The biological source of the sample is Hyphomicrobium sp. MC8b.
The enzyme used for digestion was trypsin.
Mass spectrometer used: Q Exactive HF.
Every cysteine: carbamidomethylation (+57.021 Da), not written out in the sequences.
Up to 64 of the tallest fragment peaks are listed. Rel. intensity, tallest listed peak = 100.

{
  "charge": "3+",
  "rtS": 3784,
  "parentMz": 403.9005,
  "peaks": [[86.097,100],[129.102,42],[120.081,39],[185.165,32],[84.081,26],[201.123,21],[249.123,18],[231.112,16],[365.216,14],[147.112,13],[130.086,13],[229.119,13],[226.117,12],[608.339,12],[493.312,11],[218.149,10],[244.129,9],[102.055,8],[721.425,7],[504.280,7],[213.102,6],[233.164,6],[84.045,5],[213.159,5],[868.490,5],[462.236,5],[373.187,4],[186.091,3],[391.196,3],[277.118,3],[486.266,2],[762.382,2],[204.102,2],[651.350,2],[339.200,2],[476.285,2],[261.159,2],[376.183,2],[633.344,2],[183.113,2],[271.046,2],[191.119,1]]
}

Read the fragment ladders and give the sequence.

Given a precursor m/z of 403.9005 and a charge of 3+, the neutral mass equals 1208.680 Da.

y ions in order from the C-terminus, measured from water plus a proton (19.018):
y1 147.112: +128.094 = K
y2 218.149: +71.037 = A
y3 365.216: +147.067 = F
y4 493.312: +128.096 = K
y5 608.339: +115.027 = D
y6 721.425: +113.086 = L/I
y7 868.490: +147.065 = F
Between the last y ion and the whole peptide (MH+): 341.20 = a stretch of undetermined residues

These singly charged ions give only part of the sequence: {341.20}FLDKFAK. L stands for leucine or isoleucine, which have the same mass.

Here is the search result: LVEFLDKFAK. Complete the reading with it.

Gap 341.20 -> LVE (341.195)
The peptide's calculated mass is 1208.681 Da.

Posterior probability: 0.99
Annotation:
ion	m/z
Imm-E-H2O	84.045
Imm-K-NH3	84.081
Imm-L/I	86.097
Imm-E	102.055
Imm-F	120.081
y1-H2O	129.102
y1-NH3	130.086
y1	147.112
y3++	183.113
a2	185.165
y2-NH3	201.123
b2	213.159
y2	218.149
int VE	229.119
int FL-CO	233.164
int DK	244.129
int EF-CO	249.123
int FL	261.159
int EF	277.118
y3	365.216
int VEF	376.183
int DKF	391.196
int DKFA	462.236
y4-NH3	476.285
y4	493.312
int FLDK	504.280
y5	608.339
y6	721.425
y7	868.490